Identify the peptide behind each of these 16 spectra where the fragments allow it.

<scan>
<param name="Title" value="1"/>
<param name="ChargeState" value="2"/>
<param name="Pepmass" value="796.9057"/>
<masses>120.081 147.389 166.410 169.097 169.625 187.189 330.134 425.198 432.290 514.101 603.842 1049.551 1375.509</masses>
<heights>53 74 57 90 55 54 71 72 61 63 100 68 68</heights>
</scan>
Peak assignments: 1049.55 [y9], 330.13 [b3 +[+42.0106]-AES], 425.20 [b4-H2O], 120.08 [imm. F]
Best hit: [+42.0106]-AESLTAEELEFLAK, probability 60%
Measured neutral mass: 1591.797 Da

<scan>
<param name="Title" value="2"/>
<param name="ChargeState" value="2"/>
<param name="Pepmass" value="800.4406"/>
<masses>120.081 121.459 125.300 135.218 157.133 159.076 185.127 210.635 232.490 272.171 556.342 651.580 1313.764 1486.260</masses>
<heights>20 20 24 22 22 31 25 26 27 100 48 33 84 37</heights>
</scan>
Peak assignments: 556.34 [y5], 1313.76 [y12], 159.08 [b2 +SA], 120.08 [imm. F]
Best hit: SAQPLTGFLEPVVNK, probability 60%
Measured neutral mass: 1598.867 Da

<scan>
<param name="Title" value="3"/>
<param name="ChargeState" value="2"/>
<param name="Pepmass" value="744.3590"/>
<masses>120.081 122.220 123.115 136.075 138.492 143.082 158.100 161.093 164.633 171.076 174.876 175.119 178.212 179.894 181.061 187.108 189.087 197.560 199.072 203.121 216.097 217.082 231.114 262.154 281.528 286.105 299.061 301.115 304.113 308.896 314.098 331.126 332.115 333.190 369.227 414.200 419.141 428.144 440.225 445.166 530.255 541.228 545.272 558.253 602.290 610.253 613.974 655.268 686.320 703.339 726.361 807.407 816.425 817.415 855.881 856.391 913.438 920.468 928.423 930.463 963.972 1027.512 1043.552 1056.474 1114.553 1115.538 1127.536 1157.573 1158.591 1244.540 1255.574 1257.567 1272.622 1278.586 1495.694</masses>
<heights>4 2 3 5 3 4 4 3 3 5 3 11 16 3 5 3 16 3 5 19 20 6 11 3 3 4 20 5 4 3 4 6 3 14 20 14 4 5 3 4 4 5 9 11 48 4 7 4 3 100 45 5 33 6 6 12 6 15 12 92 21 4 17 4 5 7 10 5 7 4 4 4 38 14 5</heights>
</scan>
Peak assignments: 175.12 [y1 +R], 262.15 [y2 +S], 333.19 [y3 +A], 545.27 [y5 +PD], 602.29 [y6 +G], 703.34 [y7 +T], 816.43 [y8 +I], 930.46 [y9 +N], 1043.55 [y10 +L], 1272.62 [y12 +DN], 216.10 [b2 +SQ], 331.13 [b3 +D], 445.17 [b4 +N], 558.25 [b5 +L], 686.32 [y7-NH3], 913.44 [y9-NH3], 199.07 [b2-NH3], 314.10 [b3-NH3], 428.14 [b4-NH3], 541.23 [b5-NH3], 655.27 [b6-NH3], 530.26 [a5]
Best hit: SQDNLNITGPDASR, probability 99%
Calculated monoisotopic mass: 1486.7012 Da | Measured neutral mass: 1486.703 Da

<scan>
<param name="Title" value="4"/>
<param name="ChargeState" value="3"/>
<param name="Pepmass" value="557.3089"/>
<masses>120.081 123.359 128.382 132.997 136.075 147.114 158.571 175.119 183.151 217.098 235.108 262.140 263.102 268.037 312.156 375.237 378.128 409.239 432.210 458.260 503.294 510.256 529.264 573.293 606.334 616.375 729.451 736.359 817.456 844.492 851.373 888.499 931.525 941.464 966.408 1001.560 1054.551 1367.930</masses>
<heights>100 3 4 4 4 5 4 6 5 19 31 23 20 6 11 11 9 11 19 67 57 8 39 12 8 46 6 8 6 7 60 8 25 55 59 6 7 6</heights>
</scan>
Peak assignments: 175.12 [y1 +R], 375.24 [y3 +SL], 503.29 [y4 +Q], 616.38 [y5 +L], 729.45 [y6 +L], 844.49 [y7 +D], 931.53 [y8 +S], 432.21 [b4], 529.26 [b5 +P], 941.46 [b9], 1054.55 [b10 +L], 510.26 [internal-PPLSD]
Best hit: KSSEPPLSDLLQSLR, probability 99%
Calculated monoisotopic mass: 1668.9046 Da | Measured neutral mass: 1668.905 Da

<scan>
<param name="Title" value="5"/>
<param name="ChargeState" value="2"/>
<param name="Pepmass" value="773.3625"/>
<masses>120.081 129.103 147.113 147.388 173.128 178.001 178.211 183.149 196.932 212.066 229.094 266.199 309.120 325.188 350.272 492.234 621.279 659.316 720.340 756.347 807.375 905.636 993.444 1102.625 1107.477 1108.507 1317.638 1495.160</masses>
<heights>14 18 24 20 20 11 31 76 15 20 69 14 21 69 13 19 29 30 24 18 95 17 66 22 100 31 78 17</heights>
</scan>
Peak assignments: 147.11 [y1 +K], 492.23 [y4 +ESE], 621.28 [y5 +E], 720.34 [y6 +V], 807.38 [y7 +S], 993.44 [y8 +W], 1107.48 [y9 +N], 1317.64 [y11 +PI], 659.32 [y11^2+], 229.09 [b2 +NN], 129.10 [y1-H2O], 212.07 [b2-NH3], 309.12 [b3-NH3], 325.19 [internal-NPI]
Best hit: NNPINWSVEESEK, probability 99%
Calculated monoisotopic mass: 1544.7107 Da | Measured neutral mass: 1544.710 Da

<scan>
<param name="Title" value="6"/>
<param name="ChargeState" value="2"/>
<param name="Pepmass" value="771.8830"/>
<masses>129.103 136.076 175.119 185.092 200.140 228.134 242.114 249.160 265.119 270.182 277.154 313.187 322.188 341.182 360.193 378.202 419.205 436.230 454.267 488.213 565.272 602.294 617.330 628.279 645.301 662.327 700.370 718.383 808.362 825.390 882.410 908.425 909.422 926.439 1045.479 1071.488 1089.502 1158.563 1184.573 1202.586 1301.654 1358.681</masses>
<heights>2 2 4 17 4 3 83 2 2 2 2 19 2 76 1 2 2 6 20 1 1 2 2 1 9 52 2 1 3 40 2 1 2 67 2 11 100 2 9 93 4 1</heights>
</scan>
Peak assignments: 175.12 [y1 +R], 322.19 [y2 +F], 436.23 [y3 +N], 565.27 [y4 +E], 662.33 [y5 +P], 825.39 [y6 +Y], 926.44 [y7 +T], 1089.50 [y8 +Y], 1202.59 [y9 +L], 1301.65 [y10 +V], 1358.68 [y11 +G], 185.09 [b2 +[+42.0106]-AA], 242.11 [b3 +G], 341.18 [b4 +V], 454.27 [b5 +L], 617.33 [b6 +Y], 718.38 [b7 +T], 419.21 [y3-NH3], 645.30 [y5-NH3], 808.36 [y6-NH3], 908.43 [y7-H2O], 1071.49 [y8-H2O], 1184.57 [y9-H2O], 700.37 [b7-H2O], 313.19 [a4], 228.13 [internal-AGV], 249.16 [internal-LY-CO], 265.12 [internal-YT], 270.18 [internal-GVL], 277.15 [internal-LY], 360.19 [internal-LYT-H2O], 378.20 [internal-LYT], 488.21 [internal-PENF], 136.08 [imm. Y], 909.42 [y7-H2O iso1]
Best hit: [+42.0106]-AAGVLYTYPENFR, probability 99%
Calculated monoisotopic mass: 1541.7514 Da | Measured neutral mass: 1541.751 Da

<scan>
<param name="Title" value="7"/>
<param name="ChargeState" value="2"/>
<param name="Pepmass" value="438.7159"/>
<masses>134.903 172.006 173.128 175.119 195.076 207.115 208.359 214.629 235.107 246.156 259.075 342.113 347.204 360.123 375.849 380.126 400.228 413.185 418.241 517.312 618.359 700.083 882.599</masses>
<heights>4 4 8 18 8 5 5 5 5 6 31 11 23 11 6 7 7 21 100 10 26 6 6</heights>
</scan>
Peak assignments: 175.12 [y1 +R], 246.16 [y2 +A], 347.20 [y3 +T], 418.24 [y4 +A], 517.31 [y5 +V], 618.36 [y6 +T], 259.08 [b2 +[-17.0265]-QM[+15.9949]], 360.12 [b3 +T], 400.23 [y4-H2O], 195.08 [b2-CH4SO], 342.11 [b3-H2O]
Best hit: [-17.0265]-QM[+15.9949]TVATAR, probability 99%
Calculated monoisotopic mass: 875.4171 Da | Measured neutral mass: 875.417 Da

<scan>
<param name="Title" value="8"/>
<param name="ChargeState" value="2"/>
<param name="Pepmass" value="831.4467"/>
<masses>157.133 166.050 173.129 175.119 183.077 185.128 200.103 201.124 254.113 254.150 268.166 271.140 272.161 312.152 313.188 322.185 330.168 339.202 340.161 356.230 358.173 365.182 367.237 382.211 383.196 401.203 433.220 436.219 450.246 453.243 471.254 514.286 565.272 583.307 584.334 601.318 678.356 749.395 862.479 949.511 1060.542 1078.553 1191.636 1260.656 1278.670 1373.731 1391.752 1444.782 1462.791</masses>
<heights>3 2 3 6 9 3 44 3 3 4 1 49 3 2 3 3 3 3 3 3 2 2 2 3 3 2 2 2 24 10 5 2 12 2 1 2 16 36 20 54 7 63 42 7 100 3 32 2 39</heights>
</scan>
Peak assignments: 175.12 [y1 +R], 322.19 [y2 +F], 450.25 [y3 +Q], 565.27 [y4 +D], 678.36 [y5 +L], 749.40 [y6 +A], 862.48 [y7 +L], 949.51 [y8 +S], 1078.55 [y9 +E], 1191.64 [y10 +L], 1278.67 [y11 +S], 1391.75 [y12 +L], 1462.79 [y13 +A], 200.10 [b2 +AQ], 271.14 [b3 +A], 471.25 [b5 +LS], 433.22 [y3-NH3], 1060.54 [y9-H2O], 1260.66 [y11-H2O], 1373.73 [y12-H2O], 1444.78 [y13-H2O], 183.08 [b2-NH3], 254.11 [b3-NH3], 453.24 [b5-H2O], 157.13 [internal-AL-CO], 173.13 [internal-LS-CO], 185.13 [internal-AL], 201.12 [internal-LS], 254.15 [internal-ALS-H2O], 272.16 [internal-ALS], 313.19 [internal-QAL], 330.17 [internal-SLE], 401.20 [internal-ESLA]
Best hit: AQALSLESLALDQFR, probability 99%
Calculated monoisotopic mass: 1660.8784 Da | Measured neutral mass: 1660.879 Da

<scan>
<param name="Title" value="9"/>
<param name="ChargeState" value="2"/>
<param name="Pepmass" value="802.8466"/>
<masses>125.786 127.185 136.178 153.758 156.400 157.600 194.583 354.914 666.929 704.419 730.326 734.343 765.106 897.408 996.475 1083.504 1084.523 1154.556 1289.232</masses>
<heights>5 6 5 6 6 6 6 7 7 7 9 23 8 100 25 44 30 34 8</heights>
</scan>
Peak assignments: 734.34 [y8], 897.41 [y9 +Y], 996.48 [y10 +V], 1083.50 [y11 +S]
Best hit: SESM[+15.9949]ASVYSGAGEGTR, probability 90%
Calculated monoisotopic mass: 1603.6784 Da | Measured neutral mass: 1603.679 Da

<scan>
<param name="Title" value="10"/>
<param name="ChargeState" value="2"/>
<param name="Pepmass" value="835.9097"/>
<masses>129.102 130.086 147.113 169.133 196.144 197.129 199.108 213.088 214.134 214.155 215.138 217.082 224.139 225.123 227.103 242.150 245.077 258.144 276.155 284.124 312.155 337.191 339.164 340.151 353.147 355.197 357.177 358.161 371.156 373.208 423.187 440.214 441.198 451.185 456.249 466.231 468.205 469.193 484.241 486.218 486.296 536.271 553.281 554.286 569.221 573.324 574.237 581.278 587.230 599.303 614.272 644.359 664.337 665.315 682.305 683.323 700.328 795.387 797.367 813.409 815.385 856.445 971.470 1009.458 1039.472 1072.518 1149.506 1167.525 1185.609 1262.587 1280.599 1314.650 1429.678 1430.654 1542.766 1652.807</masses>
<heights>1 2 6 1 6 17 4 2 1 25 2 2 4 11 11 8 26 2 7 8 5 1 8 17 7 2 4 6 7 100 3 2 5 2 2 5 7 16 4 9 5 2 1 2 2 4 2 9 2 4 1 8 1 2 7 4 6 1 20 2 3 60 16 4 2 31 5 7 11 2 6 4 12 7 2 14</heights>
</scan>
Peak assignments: 147.11 [y1 +K], 276.16 [y2 +E], 373.21 [y3 +P], 486.30 [y4 +I], 573.32 [y5 +S], 644.36 [y6 +A], 856.45 [y8 +PD], 971.47 [y9 +D], 1072.52 [y10 +T], 1185.61 [y11 +L], 1314.65 [y12 +E], 1429.68 [y13 +D], 1542.77 [y14 +L], 242.15 [b2 +QL], 357.18 [b3 +D], 486.22 [b4 +E], 599.30 [b5 +L], 815.39 [b7 +TD], 129.10 [y1-H2O], 130.09 [y1-NH3], 258.14 [y2-H2O], 355.20 [y3-H2O], 224.14 [b2-H2O], 225.12 [b2-NH3], 339.16 [b3-H2O], 340.15 [b3-NH3], 468.21 [b4-H2O], 469.19 [b4-NH3], 683.32 [b6-NH3], 797.37 [b7-H2O], 1009.46 [b9-H2O], 1167.53 [b11-H2O], 1280.60 [b12-H2O], 214.16 [a2], 197.13 [internal-LT-H2O], 199.11 [internal-PE-CO], 213.09 [internal-DP], 215.14 [internal-LT], 217.08 [internal-TD], 227.10 [internal-PE], 245.08 [internal-DE], 284.12 [internal-PDA], 358.16 [internal-LDE], 371.16 [internal-PDAS], 484.24 [internal-PDASI]
Best hit: QLDELTDPDASIPEK, probability 99%
Calculated monoisotopic mass: 1669.8047 Da | Measured neutral mass: 1669.805 Da

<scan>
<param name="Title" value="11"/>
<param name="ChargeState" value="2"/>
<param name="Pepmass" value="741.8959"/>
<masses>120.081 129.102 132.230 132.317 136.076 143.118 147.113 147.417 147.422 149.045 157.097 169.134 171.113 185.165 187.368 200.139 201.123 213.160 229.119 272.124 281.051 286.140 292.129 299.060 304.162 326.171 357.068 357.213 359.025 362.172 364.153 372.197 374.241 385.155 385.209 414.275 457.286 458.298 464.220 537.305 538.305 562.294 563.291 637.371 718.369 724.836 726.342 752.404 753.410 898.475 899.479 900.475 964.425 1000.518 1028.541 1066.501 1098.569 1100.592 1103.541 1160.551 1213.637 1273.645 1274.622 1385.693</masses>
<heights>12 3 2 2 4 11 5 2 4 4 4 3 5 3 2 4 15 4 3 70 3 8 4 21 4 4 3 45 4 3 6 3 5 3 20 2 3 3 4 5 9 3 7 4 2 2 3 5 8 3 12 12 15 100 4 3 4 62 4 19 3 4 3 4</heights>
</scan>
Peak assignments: 147.11 [y1 +K], 374.24 [y3 +QV], 537.31 [y4 +Y], 898.48 [y7 +FDV], 157.10 [b2 +VG], 272.12 [b3 +D], 385.21 [b4 +I], 357.21 [y3-NH3], 129.10 [a2], 286.14 [internal-GDI], 362.17 [internal-FDV], 364.15 [internal-TFD], 120.08 [imm. F], 136.08 [imm. Y]
Best hit: VGDIVTFDVYQVK, probability 99%
Calculated monoisotopic mass: 1481.7766 Da | Measured neutral mass: 1481.777 Da

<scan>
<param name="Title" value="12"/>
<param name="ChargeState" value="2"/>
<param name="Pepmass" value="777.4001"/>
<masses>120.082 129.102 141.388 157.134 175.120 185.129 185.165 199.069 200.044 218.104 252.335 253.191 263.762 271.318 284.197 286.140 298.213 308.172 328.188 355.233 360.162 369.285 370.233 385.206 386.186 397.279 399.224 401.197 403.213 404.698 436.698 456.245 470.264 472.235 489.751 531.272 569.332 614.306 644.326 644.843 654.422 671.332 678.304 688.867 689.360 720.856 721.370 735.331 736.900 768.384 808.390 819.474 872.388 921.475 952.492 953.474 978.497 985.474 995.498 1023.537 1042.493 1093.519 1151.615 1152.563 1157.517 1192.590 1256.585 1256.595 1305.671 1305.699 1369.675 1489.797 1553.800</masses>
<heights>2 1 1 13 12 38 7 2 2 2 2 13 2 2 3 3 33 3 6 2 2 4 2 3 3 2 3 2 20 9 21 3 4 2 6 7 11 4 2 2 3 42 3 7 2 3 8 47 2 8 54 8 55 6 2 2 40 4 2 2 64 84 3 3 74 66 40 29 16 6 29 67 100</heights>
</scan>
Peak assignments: 175.12 [y1 +R], 403.21 [y3 +PM], 531.27 [y4 +Q], 678.30 [y5 +M[+15.9949]], 735.33 [y6 +G], 872.39 [y7 +H], 436.70 [y7^2+], 985.47 [y8 +L], 1042.49 [y9 +G], 1157.52 [y10 +D], 1256.59 [y11 +V], 1369.68 [y12 +I], 720.86 [y13^2+ +A], 185.13 [b2 +LA], 298.21 [b3 +I], 397.28 [b4 +V], 569.33 [b6 +DG], 819.47 [b8 +LH], 1023.54 [b10 +GM[+15.9949]], 385.21 [y3-H2O], 386.19 [y3-NH3], 614.31 [y5-CH4SO], 671.33 [y6-CH4SO], 808.39 [y7-CH4SO], 404.70 [y7-CH4SO^2+], 921.48 [y8-CH4SO], 978.50 [y9-CH4SO], 1093.52 [y10-CH4SO], 1192.59 [y11-CH4SO], 1305.67 [y12-CH4SO], 157.13 [a2], 369.29 [a4], 1553.80 [p], 284.20 [internal-AIV], 286.14 [internal-DGL], 308.17 [internal-GLH], 328.19 [internal-IVD], 399.22 [internal-AIVD]
Best hit: LAIVDGLHGM[+15.9949]QPMR, probability 99%
Calculated monoisotopic mass: 1552.7854 Da | Measured neutral mass: 1552.786 Da

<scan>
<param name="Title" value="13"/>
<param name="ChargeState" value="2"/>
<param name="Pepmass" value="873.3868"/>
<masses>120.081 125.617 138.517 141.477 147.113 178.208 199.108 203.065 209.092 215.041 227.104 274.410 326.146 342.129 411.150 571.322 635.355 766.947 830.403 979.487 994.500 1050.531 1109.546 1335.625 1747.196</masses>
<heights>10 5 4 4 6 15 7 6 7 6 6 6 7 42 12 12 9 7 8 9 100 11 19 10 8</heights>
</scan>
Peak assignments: 635.36 [y5], 994.50 [y8 +PFD], 1109.55 [y9 +D], 1335.63 [y11 +PE], 209.09 [b2 +[-17.0265]-QP], 411.15 [b4 +SD], 199.11 [internal-PE-CO], 203.07 [internal-SD], 227.10 [internal-PE], 342.13 [internal-DPE], 120.08 [imm. F]
Best hit: [-17.0265]-QPSDPEDPFDAEFLR, probability 90%
Calculated monoisotopic mass: 1744.7580 Da | Measured neutral mass: 1744.759 Da

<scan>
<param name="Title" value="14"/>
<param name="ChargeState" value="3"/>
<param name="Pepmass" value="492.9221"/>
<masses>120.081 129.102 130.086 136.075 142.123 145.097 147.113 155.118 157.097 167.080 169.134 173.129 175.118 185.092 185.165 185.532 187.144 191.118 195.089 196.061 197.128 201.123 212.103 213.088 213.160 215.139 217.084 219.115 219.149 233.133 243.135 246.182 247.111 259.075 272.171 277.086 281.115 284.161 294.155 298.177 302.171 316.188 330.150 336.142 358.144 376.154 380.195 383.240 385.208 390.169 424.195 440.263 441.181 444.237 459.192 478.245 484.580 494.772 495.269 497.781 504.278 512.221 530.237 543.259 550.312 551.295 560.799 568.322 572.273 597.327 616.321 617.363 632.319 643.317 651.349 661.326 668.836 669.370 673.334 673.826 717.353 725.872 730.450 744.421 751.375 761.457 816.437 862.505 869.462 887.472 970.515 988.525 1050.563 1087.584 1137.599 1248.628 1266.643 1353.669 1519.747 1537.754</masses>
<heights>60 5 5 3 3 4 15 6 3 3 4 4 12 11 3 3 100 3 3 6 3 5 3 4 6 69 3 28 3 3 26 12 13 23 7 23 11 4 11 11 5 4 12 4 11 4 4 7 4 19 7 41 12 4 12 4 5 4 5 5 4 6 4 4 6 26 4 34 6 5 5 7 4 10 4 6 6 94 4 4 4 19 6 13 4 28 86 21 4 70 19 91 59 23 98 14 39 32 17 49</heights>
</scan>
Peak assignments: 147.11 [y1 +K], 246.18 [y2 +V], 383.24 [y3 +H], 440.26 [y4 +G], 568.32 [y5 +Q], 669.37 [y6 +T], 816.44 [y7 +F], 887.47 [y8 +A], 444.24 [y8^2+], 988.53 [y9 +T], 494.77 [y9^2+], 1087.58 [y10 +V], 243.14 [b2 +IE], 390.17 [b3 +M[+15.9949]], 661.33 [b6 +VTA], 129.10 [y1-H2O], 130.09 [y1-NH3], 551.30 [y5-NH3], 651.35 [y6-H2O], 869.46 [y8-H2O], 970.52 [y9-H2O], 673.33 [y12-H2O^2+], 673.83 [y12-NH3^2+], 572.27 [b5-H2O], 597.33 [b6-CH4SO], 643.32 [b6-H2O], 1266.64 [b12-CH4SO], 215.14 [a2], 173.13 [internal-VT-CO], 191.12 [internal-AF-CO], 195.09 [internal-GH], 201.12 [internal-VT], 219.12 [internal-AF], 247.11 [internal-M[+15.9949]V], 259.08 [internal-EM[+15.9949]-H2O], 277.09 [internal-EM[+15.9949]], 294.16 [internal-GHV], 358.14 [internal-EM[+15.9949]V-H2O], 376.15 [internal-EM[+15.9949]V], 424.20 [internal-TQGH], 120.08 [imm. F], 495.27 [y9^2+ iso1]
Best hit: IEM[+15.9949]VTAFTQGHVK, probability 99%
Calculated monoisotopic mass: 1475.7443 Da | Measured neutral mass: 1475.744 Da

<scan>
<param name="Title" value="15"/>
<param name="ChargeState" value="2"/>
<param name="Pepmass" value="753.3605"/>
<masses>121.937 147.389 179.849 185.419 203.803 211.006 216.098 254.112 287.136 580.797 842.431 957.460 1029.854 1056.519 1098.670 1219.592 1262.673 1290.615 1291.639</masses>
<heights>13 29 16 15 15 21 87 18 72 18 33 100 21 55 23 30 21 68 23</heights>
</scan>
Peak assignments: 842.43 [y7], 957.46 [y8 +D], 1056.52 [y9 +V], 1219.59 [y10 +Y], 1290.62 [y11 +A], 216.10 [b2 +SQ], 287.14 [b3 +A]
Best hit: SQAYVDGHWVTSR, probability 90%
Calculated monoisotopic mass: 1504.7059 Da | Measured neutral mass: 1504.706 Da

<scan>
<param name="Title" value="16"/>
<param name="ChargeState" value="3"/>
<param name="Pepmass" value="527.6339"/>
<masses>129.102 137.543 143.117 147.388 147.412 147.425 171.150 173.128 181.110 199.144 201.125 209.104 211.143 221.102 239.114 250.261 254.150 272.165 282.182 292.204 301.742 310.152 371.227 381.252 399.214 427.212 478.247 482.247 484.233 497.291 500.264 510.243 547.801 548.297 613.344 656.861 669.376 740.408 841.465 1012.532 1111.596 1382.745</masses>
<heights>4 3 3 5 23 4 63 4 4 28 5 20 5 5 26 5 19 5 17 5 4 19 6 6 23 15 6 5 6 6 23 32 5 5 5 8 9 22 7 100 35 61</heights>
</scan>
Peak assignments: 497.29 [y4], 669.38 [y6 +TA], 740.41 [y7 +A], 1012.53 [y10 +GNT], 1111.60 [y11 +V], 1382.75 [y14 +ASL], 199.14 [b2 +VV], 841.47 [b9], 171.15 [a2], 173.13 [internal-SL-CO], 201.13 [internal-SL], 371.23 [internal-VASL]
Best hit: VVASLVGNTATAGHKR, probability 90%
Calculated monoisotopic mass: 1579.8794 Da | Measured neutral mass: 1579.880 Da

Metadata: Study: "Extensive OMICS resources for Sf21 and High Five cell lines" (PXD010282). Species listed for the study: Spodoptera frugiperda and Trichoplusia ni. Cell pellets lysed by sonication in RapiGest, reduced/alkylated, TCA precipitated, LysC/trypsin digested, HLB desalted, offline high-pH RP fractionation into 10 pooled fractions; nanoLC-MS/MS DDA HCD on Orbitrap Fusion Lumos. Digestion protease: trypsin. Fragment peaks have been charge-reduced to 1+ wherever their charge could be determined.